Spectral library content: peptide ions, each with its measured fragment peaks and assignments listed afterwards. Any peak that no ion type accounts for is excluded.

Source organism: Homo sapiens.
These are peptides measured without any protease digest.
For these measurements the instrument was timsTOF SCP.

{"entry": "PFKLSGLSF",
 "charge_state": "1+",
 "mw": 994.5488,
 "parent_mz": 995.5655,
 "ms2": [[345.180, 3.2, "int(SGLS)"], [373.227, 37.9, "b3"], [458.318, 13.8, "a4"], [468.298, 11.4, "b4-H2O"], [486.310, 63.6, "b4"], [510.259, 6.1, "y5"], [545.342, 5.1, "a5"], [555.333, 10.8, "b5-H2O"], [573.342, 40.0, "b5"], [612.350, 15.0, "b6-H2O"], [630.360, 39.9, "b6"], [715.462, 10.7, "a7"], [725.433, 4.3, "b7-H2O"], [743.446, 100.0, "b7"], [751.438, 37.2, "y7"], [812.466, 9.8, "b8-H2O"], [830.483, 26.4, "b8"], [898.510, 6.0, "y8"], [977.555, 6.7, "precursor-H2O"]]}
Posterior probability: 99%

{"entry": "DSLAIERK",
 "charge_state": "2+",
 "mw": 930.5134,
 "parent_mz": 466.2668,
 "ms2": [[298.142, 2.9, "b3-H2O"], [303.218, 1.8, "y2"], [316.153, 3.8, "b3"], [387.190, 3.2, "b4"], [432.258, 7.0, "y3"], [545.342, 16.7, "y4"], [616.378, 41.3, "y5"], [729.463, 16.1, "y6"], [785.417, 1.4, "b7"], [799.479, 1.1, "y7-NH3"], [816.492, 7.9, "y7"], [931.529, 100.0, "precursor"]]}
Posterior probability: 99%